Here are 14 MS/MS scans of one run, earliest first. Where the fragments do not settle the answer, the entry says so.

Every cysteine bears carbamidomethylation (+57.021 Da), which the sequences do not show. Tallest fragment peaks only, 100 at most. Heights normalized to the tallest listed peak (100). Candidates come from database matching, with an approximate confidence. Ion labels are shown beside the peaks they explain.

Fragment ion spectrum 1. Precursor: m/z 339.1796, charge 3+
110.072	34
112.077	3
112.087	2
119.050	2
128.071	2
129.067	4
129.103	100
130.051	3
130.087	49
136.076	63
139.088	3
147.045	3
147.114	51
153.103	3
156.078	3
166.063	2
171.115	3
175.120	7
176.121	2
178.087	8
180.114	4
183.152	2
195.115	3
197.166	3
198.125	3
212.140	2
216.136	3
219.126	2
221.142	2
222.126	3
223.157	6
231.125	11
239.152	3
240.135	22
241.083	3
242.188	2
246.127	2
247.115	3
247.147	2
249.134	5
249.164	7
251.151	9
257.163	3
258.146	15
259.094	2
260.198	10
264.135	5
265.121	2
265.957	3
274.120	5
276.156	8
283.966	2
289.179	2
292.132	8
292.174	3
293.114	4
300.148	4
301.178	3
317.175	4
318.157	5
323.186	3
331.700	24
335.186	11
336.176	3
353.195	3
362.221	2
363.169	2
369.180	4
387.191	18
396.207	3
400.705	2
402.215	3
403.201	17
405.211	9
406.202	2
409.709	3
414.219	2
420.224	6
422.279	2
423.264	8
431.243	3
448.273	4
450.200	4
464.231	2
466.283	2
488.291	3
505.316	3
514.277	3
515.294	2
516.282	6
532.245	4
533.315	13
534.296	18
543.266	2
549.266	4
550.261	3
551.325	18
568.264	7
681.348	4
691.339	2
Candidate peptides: no peptide assigned
Observed mass: 1014.517 Da

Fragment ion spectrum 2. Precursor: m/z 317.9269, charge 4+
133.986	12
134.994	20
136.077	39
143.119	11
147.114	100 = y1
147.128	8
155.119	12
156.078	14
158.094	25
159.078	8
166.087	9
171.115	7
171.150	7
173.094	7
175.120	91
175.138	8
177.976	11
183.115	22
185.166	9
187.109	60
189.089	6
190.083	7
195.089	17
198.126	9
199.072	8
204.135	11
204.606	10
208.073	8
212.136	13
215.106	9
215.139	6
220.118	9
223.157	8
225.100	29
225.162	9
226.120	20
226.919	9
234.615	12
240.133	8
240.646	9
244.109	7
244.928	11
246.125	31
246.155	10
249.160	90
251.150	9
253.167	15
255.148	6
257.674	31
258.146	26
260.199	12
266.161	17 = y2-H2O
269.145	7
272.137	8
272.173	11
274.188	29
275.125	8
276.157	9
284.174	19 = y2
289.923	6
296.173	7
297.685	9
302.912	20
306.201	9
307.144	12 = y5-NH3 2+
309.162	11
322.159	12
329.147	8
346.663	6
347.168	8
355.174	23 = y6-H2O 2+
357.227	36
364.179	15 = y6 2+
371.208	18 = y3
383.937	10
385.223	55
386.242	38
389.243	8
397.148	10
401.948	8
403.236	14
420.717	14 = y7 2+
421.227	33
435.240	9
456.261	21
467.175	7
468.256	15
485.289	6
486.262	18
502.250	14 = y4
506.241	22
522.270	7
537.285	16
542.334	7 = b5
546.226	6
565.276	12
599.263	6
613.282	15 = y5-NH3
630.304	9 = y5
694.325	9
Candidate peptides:
1. KKDGLPQMSHK (fairly high)
PTMs: none
Cleavages seen: 7 of 10
Protein match: Serpin-28 (100272192, C0J8H7)
Observed mass: 1267.678 Da

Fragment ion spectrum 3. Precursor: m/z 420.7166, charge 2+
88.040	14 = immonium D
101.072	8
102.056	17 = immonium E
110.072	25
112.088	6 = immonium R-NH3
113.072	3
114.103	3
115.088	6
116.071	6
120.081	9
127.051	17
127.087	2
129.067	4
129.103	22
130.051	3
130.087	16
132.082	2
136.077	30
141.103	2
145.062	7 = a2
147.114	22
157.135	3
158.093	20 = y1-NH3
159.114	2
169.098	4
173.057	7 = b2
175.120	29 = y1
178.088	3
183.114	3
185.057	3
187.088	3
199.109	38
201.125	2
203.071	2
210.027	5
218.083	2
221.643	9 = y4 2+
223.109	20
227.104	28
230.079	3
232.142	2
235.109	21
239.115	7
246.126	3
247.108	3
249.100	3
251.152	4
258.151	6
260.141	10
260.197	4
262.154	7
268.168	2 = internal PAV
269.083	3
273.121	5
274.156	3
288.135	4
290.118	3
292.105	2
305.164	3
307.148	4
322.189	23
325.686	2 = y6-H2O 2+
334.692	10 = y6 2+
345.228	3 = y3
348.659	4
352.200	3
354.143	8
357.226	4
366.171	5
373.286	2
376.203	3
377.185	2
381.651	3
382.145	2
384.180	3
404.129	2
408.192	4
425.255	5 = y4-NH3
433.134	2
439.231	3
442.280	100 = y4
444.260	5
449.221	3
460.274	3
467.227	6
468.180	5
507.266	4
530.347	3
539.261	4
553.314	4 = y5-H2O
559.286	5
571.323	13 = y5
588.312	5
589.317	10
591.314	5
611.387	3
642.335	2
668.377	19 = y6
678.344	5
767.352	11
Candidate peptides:
1. GDPEPAVR (medium)
Observed mass: 839.419 Da

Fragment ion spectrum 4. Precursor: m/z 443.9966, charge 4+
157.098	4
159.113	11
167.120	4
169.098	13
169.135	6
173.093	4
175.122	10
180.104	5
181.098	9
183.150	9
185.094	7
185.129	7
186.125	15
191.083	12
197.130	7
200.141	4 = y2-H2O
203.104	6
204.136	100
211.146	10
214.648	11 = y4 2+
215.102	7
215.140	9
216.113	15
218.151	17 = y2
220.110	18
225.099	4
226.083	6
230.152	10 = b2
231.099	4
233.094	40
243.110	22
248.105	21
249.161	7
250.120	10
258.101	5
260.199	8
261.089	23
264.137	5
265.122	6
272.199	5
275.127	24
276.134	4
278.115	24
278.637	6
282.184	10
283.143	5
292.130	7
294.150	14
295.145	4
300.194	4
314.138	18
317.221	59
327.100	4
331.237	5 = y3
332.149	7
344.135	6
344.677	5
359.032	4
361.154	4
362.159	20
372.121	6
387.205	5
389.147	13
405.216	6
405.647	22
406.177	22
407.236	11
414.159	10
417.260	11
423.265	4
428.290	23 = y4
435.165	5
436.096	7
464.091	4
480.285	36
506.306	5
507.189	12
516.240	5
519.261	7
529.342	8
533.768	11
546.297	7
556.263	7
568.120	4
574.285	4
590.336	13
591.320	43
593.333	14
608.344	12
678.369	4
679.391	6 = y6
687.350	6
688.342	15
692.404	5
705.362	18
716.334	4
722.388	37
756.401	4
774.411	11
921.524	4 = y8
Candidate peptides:
1. TKKYTTELENHPLAK (medium)
Observed mass: 1771.957 Da

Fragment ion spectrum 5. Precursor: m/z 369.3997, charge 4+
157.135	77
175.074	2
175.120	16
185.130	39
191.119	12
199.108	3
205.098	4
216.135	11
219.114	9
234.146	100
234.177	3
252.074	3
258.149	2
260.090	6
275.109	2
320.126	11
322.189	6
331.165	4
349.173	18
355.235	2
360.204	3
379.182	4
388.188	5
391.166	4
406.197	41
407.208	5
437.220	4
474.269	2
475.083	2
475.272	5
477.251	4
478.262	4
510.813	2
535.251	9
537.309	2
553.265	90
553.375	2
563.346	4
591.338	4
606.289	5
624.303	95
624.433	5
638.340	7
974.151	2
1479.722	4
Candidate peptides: not identified
Observed mass: 1473.570 Da

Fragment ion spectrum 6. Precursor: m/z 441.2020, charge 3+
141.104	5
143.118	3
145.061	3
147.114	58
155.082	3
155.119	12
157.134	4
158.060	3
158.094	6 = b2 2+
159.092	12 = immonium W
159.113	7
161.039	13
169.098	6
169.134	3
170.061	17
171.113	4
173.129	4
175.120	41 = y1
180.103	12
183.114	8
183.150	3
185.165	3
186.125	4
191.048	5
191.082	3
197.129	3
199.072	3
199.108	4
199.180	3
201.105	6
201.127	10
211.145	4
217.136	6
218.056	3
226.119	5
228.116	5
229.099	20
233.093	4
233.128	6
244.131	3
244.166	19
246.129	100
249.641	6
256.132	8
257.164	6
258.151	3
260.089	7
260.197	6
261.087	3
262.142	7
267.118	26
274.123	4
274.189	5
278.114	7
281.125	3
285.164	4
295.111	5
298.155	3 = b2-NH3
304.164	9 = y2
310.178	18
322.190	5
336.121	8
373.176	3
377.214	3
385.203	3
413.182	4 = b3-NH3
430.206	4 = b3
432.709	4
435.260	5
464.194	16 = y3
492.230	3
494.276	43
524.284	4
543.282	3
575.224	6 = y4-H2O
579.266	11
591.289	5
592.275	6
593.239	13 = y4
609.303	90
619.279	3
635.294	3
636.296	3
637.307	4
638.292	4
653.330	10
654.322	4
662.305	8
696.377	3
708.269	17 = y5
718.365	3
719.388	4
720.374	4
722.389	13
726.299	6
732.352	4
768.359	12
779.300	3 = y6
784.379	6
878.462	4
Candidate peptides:
1. WKDIADECER (fairly high)
PTMs: only the fixed ones
Cleavages seen: 8 of 9
Protein match: Alpha-amylase (A0A8R2DKI0)
Observed mass: 1320.584 Da

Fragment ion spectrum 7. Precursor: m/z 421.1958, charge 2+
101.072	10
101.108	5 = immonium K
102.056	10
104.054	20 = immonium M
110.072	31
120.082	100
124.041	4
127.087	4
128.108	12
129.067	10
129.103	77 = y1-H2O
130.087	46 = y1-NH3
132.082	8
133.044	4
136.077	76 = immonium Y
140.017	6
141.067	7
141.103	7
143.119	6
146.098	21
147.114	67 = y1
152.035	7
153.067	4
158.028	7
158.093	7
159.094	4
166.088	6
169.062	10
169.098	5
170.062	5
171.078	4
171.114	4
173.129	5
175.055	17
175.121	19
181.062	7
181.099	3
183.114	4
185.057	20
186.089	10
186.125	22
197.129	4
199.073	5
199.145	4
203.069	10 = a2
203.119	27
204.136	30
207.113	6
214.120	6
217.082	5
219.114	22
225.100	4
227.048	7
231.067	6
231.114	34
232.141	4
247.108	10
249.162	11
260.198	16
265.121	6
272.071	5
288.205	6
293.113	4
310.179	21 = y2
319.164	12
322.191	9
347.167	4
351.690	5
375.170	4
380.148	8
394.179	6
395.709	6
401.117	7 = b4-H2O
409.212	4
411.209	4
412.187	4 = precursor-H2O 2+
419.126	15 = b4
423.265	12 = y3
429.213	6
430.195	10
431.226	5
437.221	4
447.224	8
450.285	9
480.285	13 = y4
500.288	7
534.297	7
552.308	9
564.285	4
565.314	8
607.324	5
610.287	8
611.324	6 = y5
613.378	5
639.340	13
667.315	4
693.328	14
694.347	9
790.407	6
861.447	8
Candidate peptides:
1. DDMGIYK (fairly high)
PTMs: none
Cleavages seen: 5 of 6
Observed mass: 840.377 Da

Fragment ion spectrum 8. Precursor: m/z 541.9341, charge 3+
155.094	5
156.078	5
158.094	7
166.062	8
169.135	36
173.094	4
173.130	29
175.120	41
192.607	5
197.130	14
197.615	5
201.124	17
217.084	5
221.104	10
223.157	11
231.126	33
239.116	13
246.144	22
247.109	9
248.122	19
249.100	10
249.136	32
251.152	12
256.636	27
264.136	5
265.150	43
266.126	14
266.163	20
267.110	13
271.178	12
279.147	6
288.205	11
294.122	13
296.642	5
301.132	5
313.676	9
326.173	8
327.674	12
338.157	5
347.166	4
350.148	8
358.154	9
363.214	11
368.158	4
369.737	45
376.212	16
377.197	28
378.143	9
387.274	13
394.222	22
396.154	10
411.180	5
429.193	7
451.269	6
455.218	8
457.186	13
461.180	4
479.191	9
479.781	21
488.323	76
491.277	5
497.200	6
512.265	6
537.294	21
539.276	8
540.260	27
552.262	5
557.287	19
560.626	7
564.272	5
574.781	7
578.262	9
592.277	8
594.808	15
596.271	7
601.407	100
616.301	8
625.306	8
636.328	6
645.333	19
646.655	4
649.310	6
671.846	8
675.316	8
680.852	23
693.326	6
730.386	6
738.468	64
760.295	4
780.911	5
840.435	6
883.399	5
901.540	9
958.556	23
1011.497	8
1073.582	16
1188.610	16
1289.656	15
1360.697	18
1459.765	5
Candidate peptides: no confident match
Observed mass: 1622.780 Da
Some peaks fit a peptide that may have been co-isolated: KHQYPVEEHTVATDDGYHLTVLR [z=5] - 175.120 [y1]; 266.163 [b2]; 288.205 [y2]; 387.274 [y3]; 394.222 [b3]; 488.323 [y4]; 557.287 [b4]; 601.407 [y5]; 1289.656 [y11]

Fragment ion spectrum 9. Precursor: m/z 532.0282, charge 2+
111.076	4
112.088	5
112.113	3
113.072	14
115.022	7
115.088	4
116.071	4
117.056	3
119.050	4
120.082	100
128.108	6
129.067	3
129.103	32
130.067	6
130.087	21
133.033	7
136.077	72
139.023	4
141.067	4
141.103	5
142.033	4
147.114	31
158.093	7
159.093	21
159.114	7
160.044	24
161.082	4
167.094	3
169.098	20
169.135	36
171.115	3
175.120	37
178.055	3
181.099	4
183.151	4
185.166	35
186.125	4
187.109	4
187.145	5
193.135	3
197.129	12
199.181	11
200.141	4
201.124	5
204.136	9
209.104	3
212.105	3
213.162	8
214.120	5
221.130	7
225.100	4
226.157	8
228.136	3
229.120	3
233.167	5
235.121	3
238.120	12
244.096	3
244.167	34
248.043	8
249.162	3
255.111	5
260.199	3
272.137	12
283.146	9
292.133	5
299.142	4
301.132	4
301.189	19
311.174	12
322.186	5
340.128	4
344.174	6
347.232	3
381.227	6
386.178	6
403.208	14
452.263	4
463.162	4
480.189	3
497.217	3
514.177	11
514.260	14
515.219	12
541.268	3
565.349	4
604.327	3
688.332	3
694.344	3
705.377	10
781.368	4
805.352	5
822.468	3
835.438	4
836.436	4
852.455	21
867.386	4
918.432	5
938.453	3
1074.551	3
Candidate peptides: unknown
Observed mass: 1062.042 Da

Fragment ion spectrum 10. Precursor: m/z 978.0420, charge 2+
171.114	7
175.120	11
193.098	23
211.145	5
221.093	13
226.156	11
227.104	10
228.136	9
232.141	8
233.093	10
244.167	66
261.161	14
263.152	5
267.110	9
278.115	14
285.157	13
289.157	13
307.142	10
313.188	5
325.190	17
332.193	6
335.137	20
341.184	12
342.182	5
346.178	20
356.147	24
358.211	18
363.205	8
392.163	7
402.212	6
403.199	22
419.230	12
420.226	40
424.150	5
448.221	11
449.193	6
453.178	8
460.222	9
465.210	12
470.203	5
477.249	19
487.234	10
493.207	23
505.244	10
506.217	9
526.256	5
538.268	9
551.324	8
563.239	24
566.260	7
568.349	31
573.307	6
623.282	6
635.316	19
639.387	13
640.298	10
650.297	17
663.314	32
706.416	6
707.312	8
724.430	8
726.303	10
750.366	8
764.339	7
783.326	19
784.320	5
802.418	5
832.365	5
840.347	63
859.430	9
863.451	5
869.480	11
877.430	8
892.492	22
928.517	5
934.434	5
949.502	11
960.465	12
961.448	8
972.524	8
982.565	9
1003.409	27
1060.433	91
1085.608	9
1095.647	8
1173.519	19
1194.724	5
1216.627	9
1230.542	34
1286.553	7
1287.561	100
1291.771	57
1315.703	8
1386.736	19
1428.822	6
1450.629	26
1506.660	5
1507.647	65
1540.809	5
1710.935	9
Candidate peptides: no reliable match
Observed mass: 1954.069 Da
Some peaks fit a peptide that may have been co-isolated: GYGGLGYGGLGYGGYGGGCGR [z=2] - 175.120 [y1]; 221.093 [b2]; 232.141 [y2]; 278.115 [b3]; 335.137 [b4]; 448.221 [b5]; 449.193 [y4]; 505.244 [b6]; 506.217 [y5]; 563.239 [y6]; 726.303 [y7]; 840.347 [y9]; 1003.409 [y10]; 1060.433 [y11]; 1287.561 [y14]; 1506.660 [b17]; 1507.647 [y16]

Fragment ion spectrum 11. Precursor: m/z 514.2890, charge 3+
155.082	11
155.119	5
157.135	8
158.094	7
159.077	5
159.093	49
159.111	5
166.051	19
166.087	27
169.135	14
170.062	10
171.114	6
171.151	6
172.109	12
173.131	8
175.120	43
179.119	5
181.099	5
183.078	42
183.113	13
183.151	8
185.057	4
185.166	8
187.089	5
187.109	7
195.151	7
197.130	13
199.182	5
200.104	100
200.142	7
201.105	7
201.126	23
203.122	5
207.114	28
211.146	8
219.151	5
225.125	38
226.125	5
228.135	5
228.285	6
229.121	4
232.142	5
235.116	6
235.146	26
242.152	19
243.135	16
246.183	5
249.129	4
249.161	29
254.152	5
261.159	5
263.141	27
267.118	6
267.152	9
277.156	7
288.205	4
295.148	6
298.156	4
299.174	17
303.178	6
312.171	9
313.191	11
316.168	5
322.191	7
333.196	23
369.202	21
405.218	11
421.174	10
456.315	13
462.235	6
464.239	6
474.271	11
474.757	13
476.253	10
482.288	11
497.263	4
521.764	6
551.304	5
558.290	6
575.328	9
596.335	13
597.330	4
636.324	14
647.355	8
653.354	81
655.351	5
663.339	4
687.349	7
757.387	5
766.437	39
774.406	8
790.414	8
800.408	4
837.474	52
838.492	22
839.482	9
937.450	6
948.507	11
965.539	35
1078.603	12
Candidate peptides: not identified
Observed mass: 1539.845 Da

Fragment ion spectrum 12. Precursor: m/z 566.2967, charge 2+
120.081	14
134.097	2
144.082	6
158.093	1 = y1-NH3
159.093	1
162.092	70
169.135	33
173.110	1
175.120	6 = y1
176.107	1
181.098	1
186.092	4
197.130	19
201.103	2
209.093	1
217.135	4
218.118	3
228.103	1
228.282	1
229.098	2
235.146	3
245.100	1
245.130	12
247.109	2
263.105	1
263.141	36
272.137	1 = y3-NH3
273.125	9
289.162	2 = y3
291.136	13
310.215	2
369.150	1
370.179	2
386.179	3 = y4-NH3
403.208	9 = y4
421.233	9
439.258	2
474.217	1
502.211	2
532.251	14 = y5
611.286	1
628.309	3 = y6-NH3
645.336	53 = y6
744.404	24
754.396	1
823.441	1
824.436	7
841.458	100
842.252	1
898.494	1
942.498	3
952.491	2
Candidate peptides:
1. MLELLENGGR (fairly high)
PTMs: none
Cleavages seen: 5 of 9
Observed mass: 1130.579 Da

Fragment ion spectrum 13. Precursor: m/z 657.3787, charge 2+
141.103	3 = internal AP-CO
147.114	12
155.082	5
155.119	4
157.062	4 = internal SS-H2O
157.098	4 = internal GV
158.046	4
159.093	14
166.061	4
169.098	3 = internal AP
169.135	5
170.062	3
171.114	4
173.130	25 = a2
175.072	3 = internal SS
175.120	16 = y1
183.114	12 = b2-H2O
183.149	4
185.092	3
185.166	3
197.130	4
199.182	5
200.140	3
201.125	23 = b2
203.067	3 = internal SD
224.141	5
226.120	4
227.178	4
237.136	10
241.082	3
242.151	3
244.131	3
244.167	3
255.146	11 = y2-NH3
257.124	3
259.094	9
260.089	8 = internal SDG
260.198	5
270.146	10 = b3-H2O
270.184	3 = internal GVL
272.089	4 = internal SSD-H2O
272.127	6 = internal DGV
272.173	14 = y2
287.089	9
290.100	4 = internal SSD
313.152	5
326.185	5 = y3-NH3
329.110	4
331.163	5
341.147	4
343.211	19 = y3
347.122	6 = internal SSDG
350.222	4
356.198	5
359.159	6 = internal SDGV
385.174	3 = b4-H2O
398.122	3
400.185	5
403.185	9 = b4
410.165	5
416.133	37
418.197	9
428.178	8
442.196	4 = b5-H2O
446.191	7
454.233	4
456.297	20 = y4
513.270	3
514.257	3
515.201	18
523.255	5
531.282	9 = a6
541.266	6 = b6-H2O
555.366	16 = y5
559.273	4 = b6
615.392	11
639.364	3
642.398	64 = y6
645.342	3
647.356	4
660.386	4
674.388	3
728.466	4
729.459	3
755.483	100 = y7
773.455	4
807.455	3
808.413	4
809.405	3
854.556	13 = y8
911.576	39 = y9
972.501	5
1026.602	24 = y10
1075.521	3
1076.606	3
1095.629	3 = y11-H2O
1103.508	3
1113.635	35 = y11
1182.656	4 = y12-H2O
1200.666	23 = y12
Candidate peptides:
1. LSSDGVLSVIAPR (high)
PTMs: none
Cleavages seen: 12 of 12
Protein match: Heat shock protein hsp 19.9 (Hsp19.9, Q5R1P7)
Observed mass: 1312.743 Da

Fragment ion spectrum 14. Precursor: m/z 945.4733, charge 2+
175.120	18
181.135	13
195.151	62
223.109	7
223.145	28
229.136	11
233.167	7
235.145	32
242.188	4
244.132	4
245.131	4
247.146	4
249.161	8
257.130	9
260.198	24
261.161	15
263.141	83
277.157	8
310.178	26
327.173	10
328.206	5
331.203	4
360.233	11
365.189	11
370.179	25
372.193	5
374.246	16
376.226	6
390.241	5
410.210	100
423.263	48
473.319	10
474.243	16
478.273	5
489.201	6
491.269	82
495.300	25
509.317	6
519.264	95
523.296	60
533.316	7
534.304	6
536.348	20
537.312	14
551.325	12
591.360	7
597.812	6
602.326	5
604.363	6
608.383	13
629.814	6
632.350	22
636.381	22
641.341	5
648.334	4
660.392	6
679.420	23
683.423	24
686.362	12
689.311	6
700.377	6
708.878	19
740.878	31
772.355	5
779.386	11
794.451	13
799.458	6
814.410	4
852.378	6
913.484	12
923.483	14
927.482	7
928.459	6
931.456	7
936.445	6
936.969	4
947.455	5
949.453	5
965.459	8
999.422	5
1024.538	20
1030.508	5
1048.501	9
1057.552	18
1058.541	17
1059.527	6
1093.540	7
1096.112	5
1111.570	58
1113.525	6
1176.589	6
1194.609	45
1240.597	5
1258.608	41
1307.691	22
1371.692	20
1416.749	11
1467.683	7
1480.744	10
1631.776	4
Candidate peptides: no confident match
Observed mass: 1888.932 Da

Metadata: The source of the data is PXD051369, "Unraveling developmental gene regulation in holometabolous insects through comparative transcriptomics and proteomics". Organism of origin: Bombyx mori. Conditions of this sample: material: whole animal; time: egg, freshly laid (white); stage: egg. The enzyme used for digestion was trypsin. Recorded with HCD fragmentation (instrument: Orbitrap Exploris 480).